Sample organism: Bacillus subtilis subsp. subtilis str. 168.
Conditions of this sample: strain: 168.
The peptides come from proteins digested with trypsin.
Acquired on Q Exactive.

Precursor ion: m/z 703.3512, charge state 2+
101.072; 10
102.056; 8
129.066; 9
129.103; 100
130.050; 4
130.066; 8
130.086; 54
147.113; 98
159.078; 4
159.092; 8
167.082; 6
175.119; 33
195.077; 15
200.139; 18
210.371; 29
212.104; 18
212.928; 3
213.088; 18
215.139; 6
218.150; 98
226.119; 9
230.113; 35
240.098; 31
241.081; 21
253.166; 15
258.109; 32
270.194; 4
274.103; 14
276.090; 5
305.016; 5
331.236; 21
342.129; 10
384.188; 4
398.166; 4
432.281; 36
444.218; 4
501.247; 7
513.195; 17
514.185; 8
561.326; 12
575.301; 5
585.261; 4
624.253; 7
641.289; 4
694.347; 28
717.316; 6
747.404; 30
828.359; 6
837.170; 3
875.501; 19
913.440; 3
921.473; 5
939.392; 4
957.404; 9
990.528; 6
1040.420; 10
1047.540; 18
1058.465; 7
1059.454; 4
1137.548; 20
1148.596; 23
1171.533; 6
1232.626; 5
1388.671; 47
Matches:
- QETGDKWETLAK (prob. 0.99)
PTMs: none
Mass error: -0.5 ppm
Intensity explained: 70%
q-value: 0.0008
Source protein: S-adenosylmethionine:tRNA ribosyltransferase-isomerase (queA, O32054)
Residues: 86-97
Neutral mass: 1404.688 Da
Labelled peaks: y1 = 147.113, y2 = 218.150, y3 = 331.236, y4 = 432.281, y5 = 561.326, y6 = 747.404, y7 = 875.501, y8 = 990.528, y9 = 1047.540, y10 = 1148.596, b2 = 258.109, y1-H2O = 129.103, y1-NH3 = 130.086, y2-H2O = 200.139, b2-H2O = 240.098, b2-NH3 = 241.081, b3-NH3 = 342.129, b4-H2O = 398.166, b5-H2O = 513.195, b6-H2O = 641.289, b7-NH3 = 828.359, b8-NH3 = 957.404, b10-NH3 = 1171.533, a1 = 101.072, a2 = 230.113, parent-H2O^2 = 694.347, int(TG) = 159.078, int(TL) = 215.139, int(TGD) = 274.103, imm E = 102.056, imm W = 159.092